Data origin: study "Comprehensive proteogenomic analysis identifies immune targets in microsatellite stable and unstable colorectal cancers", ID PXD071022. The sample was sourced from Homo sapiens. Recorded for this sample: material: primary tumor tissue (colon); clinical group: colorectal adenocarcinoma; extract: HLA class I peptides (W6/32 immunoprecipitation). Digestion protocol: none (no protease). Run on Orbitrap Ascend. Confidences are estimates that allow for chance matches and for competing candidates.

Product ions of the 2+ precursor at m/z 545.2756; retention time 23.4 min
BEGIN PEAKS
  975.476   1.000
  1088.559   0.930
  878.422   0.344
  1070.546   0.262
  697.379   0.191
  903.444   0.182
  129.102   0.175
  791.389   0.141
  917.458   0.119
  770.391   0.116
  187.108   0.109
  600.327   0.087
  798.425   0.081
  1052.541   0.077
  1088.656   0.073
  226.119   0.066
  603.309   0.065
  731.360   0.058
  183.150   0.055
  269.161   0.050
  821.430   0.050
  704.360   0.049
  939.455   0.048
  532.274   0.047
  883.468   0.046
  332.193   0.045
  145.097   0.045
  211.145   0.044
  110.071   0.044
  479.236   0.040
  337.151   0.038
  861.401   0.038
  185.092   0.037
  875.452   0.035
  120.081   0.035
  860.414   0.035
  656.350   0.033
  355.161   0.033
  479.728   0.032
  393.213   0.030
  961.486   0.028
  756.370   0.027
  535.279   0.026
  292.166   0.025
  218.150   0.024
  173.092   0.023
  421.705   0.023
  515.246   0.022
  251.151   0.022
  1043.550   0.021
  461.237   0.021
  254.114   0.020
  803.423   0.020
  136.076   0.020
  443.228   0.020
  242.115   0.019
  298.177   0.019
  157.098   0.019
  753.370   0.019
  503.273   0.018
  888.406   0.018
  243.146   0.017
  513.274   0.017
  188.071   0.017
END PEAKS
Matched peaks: 187.108 -> y2, 443.228 -> y4, 656.350 -> y6, 770.391 -> y7, 917.458 -> y8, 173.092 -> b2, 903.444 -> b8, 753.370 -> y7-NH3, 145.097 -> a2, 292.166 -> a3, 875.452 -> a8, 120.081 -> immonium F
Putative IDs: {"TAFNGRQQPA": "90%"}
Chemical formula: C46H72N16O15
Calculated monoisotopic mass: 1088.5363 Da
Mass error: +0.3 ppm
Matched intensity: 14%
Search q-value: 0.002
Protein match: EMILIN-1 (EMILIN1, Q9Y6C2)
Organism: Homo sapiens
Neutral mass: 1088.537 Da
Order not fixed by the main ion series: T1-A2, G5-R6, P9-A10
Probably co-isolated: LPSSTAAENKA (2+, m/z 544.78): 211.145 -> b2, 218.150 -> y2, 298.177 -> b3, 332.193 -> y3, 461.237 -> y4, 532.274 -> y5, 603.309 -> y6, 704.360 -> y7, 791.389 -> y8, 878.422 -> y9, 975.476 -> y10